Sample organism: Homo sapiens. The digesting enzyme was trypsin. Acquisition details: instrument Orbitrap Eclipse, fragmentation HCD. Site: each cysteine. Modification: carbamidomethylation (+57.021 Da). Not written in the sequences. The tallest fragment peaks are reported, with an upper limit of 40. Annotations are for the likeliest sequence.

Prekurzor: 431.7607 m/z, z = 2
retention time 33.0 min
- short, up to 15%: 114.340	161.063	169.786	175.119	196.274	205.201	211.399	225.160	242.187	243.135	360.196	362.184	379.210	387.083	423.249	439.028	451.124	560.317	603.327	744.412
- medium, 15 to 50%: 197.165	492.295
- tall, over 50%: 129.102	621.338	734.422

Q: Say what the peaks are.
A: y1 (175.119); b2-NH3 (225.160); b2 (242.187); int(IE) (243.135); y3-NH3 (362.184); y3 (379.210); precursor-NH3++ (423.249); y4 (492.295); y5-H2O (603.327); y5 (621.338); y6 (734.422)

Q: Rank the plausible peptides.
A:
1. KIELFGR | 99%

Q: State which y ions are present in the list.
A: y1, y3, y4, y5 and y6.

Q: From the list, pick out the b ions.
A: b2.

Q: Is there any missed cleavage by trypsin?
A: 1, namely after K1.